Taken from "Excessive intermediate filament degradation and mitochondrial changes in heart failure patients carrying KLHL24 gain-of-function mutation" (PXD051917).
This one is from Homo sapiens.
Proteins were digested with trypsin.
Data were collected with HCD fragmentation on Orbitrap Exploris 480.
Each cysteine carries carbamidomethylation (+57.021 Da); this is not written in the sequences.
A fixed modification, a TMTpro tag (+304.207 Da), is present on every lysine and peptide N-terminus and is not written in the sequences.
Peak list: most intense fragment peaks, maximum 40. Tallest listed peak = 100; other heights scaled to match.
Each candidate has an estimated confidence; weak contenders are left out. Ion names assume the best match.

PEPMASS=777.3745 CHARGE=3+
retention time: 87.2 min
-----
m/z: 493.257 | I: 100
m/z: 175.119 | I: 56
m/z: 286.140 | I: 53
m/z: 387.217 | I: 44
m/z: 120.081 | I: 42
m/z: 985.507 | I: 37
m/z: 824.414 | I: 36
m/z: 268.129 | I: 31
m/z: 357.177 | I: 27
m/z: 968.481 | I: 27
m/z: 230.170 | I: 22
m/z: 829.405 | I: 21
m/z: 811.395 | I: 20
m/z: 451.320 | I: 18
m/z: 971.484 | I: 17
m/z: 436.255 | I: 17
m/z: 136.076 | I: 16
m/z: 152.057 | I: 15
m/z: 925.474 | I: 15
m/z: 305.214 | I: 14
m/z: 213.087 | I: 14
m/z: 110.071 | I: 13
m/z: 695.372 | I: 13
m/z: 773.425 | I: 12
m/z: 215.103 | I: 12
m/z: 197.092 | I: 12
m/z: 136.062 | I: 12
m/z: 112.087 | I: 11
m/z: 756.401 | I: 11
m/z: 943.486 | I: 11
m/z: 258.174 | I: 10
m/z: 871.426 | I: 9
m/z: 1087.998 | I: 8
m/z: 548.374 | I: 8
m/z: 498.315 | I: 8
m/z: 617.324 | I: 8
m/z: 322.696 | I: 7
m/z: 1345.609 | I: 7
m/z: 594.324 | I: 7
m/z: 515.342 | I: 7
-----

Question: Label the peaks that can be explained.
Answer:
| m/z | ion |
|---|---|
| 175.119 | y1+ |
| 515.342 | y4+ |
| 258.174 | y4++ |
| 322.696 | y5++ |
| 773.425 | y6+ |
| 387.217 | y6++ |
| 985.507 | y8+ |
| 493.257 | y8++ |
| 436.255 | b1+ |
| 594.324 | b3+ |
| 695.372 | b4+ |
| 824.414 | b5+ |
| 971.484 | b6+ |
| 1345.609 | b9+ |
| 498.315 | y4-NH3+ |
| 756.401 | y6-NH3+ |
| 871.426 | y7-NH3+ |
| 968.481 | y8-NH3+ |
| 943.486 | a6+ |
| 213.087 | DP internal |
| 112.087 | immonium R-NH3 |
| 120.081 | immonium F |
| 305.214 | intact tag |

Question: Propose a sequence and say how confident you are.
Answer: {"MTGTEFMQDPDEEALRR": "99%"}

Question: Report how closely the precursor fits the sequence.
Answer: Expected m/z 777.3741; deviation +0.6 ppm.

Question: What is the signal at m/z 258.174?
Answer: mz=258.174; ion=y4++; description=the last 4 residues (ALRR), charge 2+

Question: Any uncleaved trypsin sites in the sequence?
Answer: The sequence shows 1: after R16.

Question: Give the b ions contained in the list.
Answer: b1, b3, b4, b5, b6 and b9.